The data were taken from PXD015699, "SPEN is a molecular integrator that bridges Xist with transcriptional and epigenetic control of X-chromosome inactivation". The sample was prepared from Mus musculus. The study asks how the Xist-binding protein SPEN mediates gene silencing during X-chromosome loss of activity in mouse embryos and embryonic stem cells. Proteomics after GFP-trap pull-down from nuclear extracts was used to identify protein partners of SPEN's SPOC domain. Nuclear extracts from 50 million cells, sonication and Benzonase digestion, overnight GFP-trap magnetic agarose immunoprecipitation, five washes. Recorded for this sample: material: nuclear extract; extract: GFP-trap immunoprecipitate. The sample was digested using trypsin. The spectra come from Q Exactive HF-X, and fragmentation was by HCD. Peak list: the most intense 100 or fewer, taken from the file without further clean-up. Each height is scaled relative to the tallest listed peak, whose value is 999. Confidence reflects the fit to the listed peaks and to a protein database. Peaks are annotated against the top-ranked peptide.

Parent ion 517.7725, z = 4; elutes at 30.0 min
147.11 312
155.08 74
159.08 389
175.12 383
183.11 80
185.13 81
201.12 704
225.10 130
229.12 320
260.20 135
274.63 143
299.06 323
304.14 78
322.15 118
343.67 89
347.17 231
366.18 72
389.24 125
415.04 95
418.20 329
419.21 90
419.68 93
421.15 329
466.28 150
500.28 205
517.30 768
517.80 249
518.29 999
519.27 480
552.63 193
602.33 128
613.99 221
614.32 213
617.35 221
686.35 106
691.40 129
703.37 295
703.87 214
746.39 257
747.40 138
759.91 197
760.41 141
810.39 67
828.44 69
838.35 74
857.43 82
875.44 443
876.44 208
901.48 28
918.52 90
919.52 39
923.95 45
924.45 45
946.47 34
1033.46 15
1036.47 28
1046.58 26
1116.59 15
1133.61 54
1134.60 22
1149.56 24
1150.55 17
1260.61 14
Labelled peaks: 201.12 a2+, 229.12 b2+, 147.11 y1+, 703.37 y13++, 613.99 y17+++, 703.87 y13++ isotope, 614.32 y17+++ isotope, 759.91 y14++, 552.63 y15+++, 760.41 y14++ isotope, 691.40 y6+, 322.15 int PSH, 918.52 y8+, 304.14 int PSH-H2O, 828.44 y15++, 1133.61 y10+, 919.52 y8+ isotope, 1046.58 y9+, 1150.55 b11+, 1116.59 y10-NH3+
Candidate sequences: {"VEPSHLGSQSQNLKETSVK": "99%"}
Elemental formula: C87H146N26O32; Calculated monoisotopic mass: 2067.0596 Da; Precursor error: +0.6 ppm; Share of listed intensity explained: 30%; Species: Mus musculus; Precursor neutral mass: 2067.061 Da